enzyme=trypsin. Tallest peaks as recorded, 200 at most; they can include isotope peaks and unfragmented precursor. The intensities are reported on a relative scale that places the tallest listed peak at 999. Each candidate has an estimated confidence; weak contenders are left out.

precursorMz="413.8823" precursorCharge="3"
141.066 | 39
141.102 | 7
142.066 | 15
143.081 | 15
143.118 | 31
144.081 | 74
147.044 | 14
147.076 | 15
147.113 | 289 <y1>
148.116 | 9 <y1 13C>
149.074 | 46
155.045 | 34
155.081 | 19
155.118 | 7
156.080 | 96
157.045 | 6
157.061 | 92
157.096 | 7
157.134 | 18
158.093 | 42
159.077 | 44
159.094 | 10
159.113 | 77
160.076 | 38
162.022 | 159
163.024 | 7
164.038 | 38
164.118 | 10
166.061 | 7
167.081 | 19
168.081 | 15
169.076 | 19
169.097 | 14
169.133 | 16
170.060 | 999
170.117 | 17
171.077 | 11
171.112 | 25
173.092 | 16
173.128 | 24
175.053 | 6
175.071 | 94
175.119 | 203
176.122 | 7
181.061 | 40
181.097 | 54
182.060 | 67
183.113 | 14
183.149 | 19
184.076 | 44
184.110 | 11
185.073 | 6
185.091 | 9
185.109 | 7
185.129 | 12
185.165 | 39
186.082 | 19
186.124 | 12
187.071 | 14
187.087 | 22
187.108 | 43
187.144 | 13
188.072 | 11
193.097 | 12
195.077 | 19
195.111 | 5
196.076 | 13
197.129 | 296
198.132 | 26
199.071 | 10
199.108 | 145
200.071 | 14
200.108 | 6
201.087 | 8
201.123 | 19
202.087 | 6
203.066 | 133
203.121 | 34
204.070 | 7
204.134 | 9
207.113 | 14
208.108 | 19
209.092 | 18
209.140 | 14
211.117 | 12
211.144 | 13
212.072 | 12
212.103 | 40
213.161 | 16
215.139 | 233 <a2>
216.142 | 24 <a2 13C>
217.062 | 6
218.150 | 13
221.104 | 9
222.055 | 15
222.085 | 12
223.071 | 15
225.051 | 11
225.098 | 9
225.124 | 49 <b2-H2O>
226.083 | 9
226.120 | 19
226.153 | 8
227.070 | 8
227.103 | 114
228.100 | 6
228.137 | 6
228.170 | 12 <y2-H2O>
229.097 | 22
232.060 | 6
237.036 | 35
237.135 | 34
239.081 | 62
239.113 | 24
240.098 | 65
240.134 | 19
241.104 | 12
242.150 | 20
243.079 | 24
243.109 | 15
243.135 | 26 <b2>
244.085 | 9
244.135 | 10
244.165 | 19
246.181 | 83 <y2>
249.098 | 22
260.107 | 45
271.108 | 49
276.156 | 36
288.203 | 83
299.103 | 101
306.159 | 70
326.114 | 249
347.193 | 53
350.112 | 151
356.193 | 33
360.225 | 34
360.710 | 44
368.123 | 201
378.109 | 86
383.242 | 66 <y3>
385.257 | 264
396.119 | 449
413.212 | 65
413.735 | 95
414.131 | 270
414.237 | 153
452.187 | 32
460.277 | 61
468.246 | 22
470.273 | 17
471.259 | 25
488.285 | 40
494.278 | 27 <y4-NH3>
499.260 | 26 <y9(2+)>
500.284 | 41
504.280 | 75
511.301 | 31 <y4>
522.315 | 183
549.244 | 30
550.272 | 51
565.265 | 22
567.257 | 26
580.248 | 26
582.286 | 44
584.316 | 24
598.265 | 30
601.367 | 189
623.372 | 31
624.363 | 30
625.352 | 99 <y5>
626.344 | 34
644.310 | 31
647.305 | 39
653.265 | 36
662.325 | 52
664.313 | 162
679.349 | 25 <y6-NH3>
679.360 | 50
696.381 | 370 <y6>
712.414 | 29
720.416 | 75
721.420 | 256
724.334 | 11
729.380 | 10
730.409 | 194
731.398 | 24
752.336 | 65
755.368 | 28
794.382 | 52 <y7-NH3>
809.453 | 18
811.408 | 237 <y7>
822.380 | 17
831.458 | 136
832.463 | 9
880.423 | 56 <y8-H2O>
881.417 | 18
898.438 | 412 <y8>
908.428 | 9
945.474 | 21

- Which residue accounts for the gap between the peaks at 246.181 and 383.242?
  Measured gap 137.061 versus residue mass 137.059: a match to histidine (H).

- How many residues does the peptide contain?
  Residue count: 11.

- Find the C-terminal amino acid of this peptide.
  K, lysine.

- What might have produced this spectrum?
  1) ELVSDANQHVK | high

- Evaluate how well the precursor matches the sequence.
  Expected m/z 413.8824; deviation -0.4 ppm.

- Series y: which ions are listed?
  y1, y2, y3, y4, y5, y6, y7, y8 and y9.